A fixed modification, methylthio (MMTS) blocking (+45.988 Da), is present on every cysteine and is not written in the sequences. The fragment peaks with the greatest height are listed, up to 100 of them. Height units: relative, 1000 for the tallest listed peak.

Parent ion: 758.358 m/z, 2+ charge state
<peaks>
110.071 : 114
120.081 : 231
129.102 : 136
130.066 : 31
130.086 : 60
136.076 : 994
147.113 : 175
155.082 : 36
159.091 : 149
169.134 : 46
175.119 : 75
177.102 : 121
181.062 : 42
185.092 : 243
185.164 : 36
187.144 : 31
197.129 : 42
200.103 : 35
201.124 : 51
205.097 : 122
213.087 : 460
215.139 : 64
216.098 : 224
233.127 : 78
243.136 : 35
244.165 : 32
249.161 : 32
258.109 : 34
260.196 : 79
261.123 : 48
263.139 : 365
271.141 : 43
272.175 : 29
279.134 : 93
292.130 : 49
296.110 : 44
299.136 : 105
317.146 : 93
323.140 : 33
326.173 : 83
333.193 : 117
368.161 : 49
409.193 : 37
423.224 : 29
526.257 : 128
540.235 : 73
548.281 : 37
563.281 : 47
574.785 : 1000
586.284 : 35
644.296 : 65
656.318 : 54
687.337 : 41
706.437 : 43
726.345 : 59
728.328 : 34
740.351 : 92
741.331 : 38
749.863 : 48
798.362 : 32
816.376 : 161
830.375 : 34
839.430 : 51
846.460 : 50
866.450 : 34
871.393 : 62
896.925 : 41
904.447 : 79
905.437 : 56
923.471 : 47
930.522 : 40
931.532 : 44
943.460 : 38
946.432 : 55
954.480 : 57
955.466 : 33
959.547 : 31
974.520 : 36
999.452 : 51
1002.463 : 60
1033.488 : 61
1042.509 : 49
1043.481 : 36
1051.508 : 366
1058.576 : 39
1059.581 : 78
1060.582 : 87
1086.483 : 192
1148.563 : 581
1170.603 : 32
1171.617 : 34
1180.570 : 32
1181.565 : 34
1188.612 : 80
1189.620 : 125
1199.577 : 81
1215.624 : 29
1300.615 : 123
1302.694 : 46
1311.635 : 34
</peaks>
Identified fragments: 147.113 -> y1 +K, 296.110 -> y2 +C, 409.193 -> y3 +L, 540.235 -> y4 +M, 740.351 -> y6 +TV, 871.393 -> y7 +M, 999.452 -> y8 +Q, 1086.483 -> y9 +S, 1199.577 -> y10 +L, 1300.615 -> y11 +T, 216.098 -> b2 +SQ, 317.146 -> b3 +T, 129.102 -> y1-H2O, 130.086 -> y1-NH3, 1181.565 -> y10-H2O, 299.136 -> b3-H2O
Candidate: SQTLSQMTVMLCK - 90%
Chemical formula: C61H110N16O20S4
Theoretical neutral mass: 1514.6965 Da
Intensity explained: 16%
Bond coverage: 10 of 12
Protein: Family with sequence similarity 114, member A2 (Fam114a2, A0ABK0LAK6)
Protein's organism: Rattus norvegicus
Probable co-eluting peptide: GFYPPDIYTEWK/2 at m/z 758.36, with 205.097 -> b2, 333.193 -> y2, 368.161 -> b3, 563.281 -> y4, 726.345 -> y5, 839.430 -> y6, 1051.508 -> y8, 1148.563 -> y9, 1311.635 -> y10

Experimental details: Source species: Rattus norvegicus. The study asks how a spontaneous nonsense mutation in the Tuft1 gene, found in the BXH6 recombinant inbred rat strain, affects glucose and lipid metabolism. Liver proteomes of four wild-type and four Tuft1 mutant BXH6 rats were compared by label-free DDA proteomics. The sample: strain: BXH6 recombinant inbred; material: liver; genotype: Tuft1 nonsense mutant. Digested with trypsin. MS/MS on Orbitrap Exploris 480, fragmentation by HCD.